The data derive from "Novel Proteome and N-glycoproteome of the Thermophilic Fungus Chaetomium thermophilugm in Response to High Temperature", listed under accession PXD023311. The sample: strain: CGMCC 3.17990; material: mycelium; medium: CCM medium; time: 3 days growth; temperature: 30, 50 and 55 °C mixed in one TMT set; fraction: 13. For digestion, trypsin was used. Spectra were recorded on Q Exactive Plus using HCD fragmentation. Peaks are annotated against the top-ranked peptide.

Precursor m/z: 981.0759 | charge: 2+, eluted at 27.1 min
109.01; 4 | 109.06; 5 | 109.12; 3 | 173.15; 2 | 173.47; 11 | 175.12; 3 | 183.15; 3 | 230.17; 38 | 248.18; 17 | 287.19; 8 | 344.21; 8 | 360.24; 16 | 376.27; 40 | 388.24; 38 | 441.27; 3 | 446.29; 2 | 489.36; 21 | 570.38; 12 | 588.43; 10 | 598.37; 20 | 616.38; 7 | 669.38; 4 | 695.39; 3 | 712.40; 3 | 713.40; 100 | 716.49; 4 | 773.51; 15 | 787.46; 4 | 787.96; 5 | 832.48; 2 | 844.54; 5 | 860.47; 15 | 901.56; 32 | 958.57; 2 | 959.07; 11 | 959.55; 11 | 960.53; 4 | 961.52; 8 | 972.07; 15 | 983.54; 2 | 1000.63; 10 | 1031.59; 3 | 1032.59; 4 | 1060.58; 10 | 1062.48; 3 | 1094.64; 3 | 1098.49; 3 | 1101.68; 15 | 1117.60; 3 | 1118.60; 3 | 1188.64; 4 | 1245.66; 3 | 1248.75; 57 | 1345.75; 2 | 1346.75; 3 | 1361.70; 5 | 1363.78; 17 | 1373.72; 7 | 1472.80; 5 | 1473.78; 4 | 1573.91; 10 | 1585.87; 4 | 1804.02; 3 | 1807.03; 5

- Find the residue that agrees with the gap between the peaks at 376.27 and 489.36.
  The peaks are 113.09 apart, matching leucine or isoleucine (L/I) with residue mass 113.08.

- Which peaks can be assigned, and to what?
  376.27 (y1), 489.36 (y2), 588.43 (y3), 716.49 (y4), 773.51 (y5), 844.54 (y6), 901.56 (y7), 1000.63 (y8), 1101.68 (y9), 1248.75 (y10), 1363.78 (y11), 1573.91 (y13), 787.46 (y13^2), 287.19 (b1), 388.24 (b2), 598.37 (b4), 713.40 (b5), 860.47 (b6), 961.52 (b7), 1060.58 (b8), 1117.60 (b9), 1188.64 (b10), 1245.66 (b11), 1373.72 (b12), 1472.80 (b13), 1585.87 (b14), 1346.75 (y11-NH3), 695.39 (b5-H2O), 360.24 (a2), 570.38 (a4), 832.48 (a6), 1032.59 (a8), 972.07 (precursor-H2O^2), 230.17 (whole tag), 787.96 (y13^2 13C), 1118.60 (b9 13C)

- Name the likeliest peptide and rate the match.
  (+229.16)-GTPLN(+0.98)FTVGAGQVIK(+229.16) - almost certain

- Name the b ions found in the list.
  b1, b2, b4, b5, b6, b7, b8, b9, b10, b11, b12, b13 and b14.